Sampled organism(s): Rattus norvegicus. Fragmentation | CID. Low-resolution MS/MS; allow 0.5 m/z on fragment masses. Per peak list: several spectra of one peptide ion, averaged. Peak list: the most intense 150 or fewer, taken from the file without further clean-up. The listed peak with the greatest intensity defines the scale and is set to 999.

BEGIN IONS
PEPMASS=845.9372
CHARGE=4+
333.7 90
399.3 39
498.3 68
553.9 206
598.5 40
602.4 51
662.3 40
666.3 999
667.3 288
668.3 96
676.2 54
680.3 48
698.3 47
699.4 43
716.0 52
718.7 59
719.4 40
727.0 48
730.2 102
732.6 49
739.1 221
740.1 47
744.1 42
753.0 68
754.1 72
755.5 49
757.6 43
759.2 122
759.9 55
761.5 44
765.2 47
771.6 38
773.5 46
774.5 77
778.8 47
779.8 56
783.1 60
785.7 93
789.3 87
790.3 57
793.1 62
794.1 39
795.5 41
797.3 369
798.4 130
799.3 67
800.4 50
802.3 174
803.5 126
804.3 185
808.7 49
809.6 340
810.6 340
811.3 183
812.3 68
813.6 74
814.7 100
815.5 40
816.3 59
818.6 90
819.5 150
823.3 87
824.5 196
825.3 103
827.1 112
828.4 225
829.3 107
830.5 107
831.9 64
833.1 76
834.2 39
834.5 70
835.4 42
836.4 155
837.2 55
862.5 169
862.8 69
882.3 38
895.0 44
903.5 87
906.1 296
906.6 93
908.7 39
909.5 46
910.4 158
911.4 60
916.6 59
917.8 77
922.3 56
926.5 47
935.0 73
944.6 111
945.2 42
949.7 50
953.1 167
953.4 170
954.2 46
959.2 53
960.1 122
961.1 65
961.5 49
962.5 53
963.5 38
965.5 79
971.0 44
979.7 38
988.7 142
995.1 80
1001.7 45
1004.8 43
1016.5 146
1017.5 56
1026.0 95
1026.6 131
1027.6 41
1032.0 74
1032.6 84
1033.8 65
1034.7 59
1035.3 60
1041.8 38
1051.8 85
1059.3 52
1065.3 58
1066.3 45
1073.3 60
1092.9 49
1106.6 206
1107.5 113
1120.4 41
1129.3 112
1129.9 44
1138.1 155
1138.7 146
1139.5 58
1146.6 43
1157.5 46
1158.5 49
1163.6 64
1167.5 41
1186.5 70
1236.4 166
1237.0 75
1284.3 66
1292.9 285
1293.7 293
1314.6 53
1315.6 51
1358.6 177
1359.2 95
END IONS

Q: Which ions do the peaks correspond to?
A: y5 = 666.3 | y6 = 797.3 | y5 M+1 = 667.3 | b25^2 = 1292.9 | y13^2 = 739.1 | y9^2 = 553.9 | y9 = 1106.6 | b26^2 = 1358.6 | b18^2 = 953.4 | b24^2 = 1236.4 | y7 = 910.4 | b22^2 = 1138.1 | b16^2 = 836.4 | y6 M+1 = 798.4 | y9 M+1 = 1107.5 | b22-H2O^2 = 1129.3 | b16-H2O^2 = 827.1 | y5^2 = 333.7 | y3 = 498.3 | y7 M+1 = 911.4 | b9 = 926.5

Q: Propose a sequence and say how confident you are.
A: STVLSEPVLFLKPSTAYAPEGSPVLMPAYC[Carbamidomethyl]R [99%]

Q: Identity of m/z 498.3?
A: It is y3 at m/z 498.3: the last 3 residues (YCR), charge 1+.

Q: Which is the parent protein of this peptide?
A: Oxaloacetate tautomerase FAHD1, mitochondrial (Fahd1, Q6AYQ8), residues 33 to 63.

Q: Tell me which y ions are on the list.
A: y3, y5, y6, y7, y9 and y13.

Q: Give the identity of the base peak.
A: The ion observed at m/z 666.3 is y5. It represents the last 5 residues (PAYCR), charge 1+.